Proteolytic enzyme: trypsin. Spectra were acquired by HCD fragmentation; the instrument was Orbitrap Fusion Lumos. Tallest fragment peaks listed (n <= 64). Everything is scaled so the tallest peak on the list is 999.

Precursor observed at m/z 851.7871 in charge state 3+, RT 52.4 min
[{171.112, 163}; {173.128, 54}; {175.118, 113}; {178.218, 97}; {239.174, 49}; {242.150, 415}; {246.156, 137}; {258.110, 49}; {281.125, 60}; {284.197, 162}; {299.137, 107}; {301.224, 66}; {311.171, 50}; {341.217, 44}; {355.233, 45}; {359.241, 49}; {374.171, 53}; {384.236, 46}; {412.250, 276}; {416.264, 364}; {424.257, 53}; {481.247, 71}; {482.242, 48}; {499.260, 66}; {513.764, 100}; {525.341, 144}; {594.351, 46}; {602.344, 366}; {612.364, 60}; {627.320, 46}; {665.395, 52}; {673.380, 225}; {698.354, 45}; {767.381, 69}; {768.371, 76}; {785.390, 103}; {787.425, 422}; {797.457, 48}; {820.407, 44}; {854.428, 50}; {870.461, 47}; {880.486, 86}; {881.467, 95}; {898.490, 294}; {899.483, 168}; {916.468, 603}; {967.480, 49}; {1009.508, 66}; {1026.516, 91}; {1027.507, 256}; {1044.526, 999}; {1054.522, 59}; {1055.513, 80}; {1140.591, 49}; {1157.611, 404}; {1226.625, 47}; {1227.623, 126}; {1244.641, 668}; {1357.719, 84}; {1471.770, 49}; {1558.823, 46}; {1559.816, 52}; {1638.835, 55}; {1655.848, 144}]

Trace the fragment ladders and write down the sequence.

With a charge of 3+, the precursor at m/z 851.7871 amounts to 2552.339 Da as a neutral molecule.

y series, C-terminal residue first, counted from water plus a proton (19.018):
y1 175.118: +156.100 = R
y2 246.156: +71.038 = A
y3 359.241: +113.085 = L/I
y4 416.264: +57.023 = G
y5 602.344: +186.080 = W
y6 673.380: +71.036 = A
y7 787.425: +114.045 = N
y8 916.468: +129.043 = E
y9 1044.526: +128.058 = Q
y10 1157.611: +113.085 = L/I
y11 1244.641: +87.030 = S
y12 1357.719: +113.078 = L/I
y13 1471.770: +114.051 = N
y15 1655.848: +184.078 = a gap (could be P + S, in either order)
From the last y ion up to MH+: 897.50 = a gap that this step does not resolve

b ions read from the N-terminal end; the starting point is a proton (1.007):
b2 171.112: +170.105 = a gap (could be A + V, or G + L/I, in either order)
b3 284.197: +113.085 = L/I
b4 412.250: +128.053 = Q
b5 525.341: +113.091 = L/I
b(n) 797.457: +272.116 = a gap that this step does not resolve
b(n) 898.490: +101.033 = T

Putting the steps together: <170.105>LQL<272.116>T<184.078>NLSLQENAWGLAR. This is not a full sequence. I and L are not distinguished.

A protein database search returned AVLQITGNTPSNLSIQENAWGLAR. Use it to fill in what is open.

- AV: calculated 170.106, observed 170.105
- TGN: calculated 272.112, observed 272.116
- PS: calculated 184.085, observed 184.078
Calculated mass 2552.335 Da; observed 2552.339 Da.

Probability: 0.99
Ions assigned: 171.11 (b2), 175.12 (y1), 242.15 (int(LQ)), 246.16 (y2), 258.11 (int(QE)), 281.13 (int(PSN-H2O)), 284.20 (b3), 299.14 (int(PSN)), 341.22 (int(VLQ)), 355.23 (int(LQI)), 359.24 (y3), 374.17 (int(TGNT)), 412.25 (b4), 416.26 (y4), 513.76 (y9-H2O++), 525.34 (b5), 602.34 (y5), 665.40 (b7-H2O), 673.38 (y6), 787.43 (y7), 797.46 (b8), 880.49 (b9-H2O), 881.47 (b9-NH3), 898.49 (b9), 916.47 (y8), 1026.52 (y9-H2O), 1027.51 (y9-NH3), 1044.53 (y9), 1140.59 (y10-NH3), 1157.61 (y10), 1226.63 (y11-H2O), 1227.62 (y11-NH3), 1244.64 (y11), 1357.72 (y12), 1471.77 (y13), 1558.82 (y14), 1559.82 (y14 13C), 1638.84 (y15-NH3), 1655.85 (y15)